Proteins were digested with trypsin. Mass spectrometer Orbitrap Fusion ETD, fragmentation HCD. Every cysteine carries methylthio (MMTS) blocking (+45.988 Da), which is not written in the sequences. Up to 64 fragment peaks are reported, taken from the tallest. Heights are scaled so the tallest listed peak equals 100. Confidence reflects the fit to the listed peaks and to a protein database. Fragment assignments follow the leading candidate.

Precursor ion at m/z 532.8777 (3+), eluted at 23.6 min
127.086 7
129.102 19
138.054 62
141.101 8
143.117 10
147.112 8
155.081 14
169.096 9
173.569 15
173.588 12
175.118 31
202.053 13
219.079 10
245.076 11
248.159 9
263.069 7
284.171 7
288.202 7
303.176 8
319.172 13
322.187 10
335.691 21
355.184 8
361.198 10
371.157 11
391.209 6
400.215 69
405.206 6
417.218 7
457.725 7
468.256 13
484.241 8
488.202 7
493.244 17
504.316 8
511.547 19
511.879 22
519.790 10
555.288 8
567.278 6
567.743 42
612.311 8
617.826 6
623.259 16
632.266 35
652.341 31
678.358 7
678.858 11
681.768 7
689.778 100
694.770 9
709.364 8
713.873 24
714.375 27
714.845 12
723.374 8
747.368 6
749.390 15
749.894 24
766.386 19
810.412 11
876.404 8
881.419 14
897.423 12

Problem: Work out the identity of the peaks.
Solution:
- 175.118: y1
- 303.176: y2
- 335.691: y6²⁺
- 400.215: y7²⁺
- 457.725: y8²⁺
- 493.244: y9²⁺
- 567.743: y10²⁺
- 632.266: y11²⁺
- 689.778: y12²⁺
- 219.079: b2
- 391.209: y7-H2O²⁺
- 897.423: y8-NH3
- 484.241: y9-H2O²⁺
- 623.259: y11-H2O²⁺
- 155.081: b2-CH4SO
- 511.547: parent-CH4SO³⁺
- 511.879: parent-CH4SO³⁺ M+1

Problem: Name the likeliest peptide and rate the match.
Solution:
#1 AM(ox)DECADEGGRPQR, 99%

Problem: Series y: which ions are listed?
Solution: y1, y2, y6, y7, y8, y9, y10, y11 and y12.

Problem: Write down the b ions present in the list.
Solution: b2.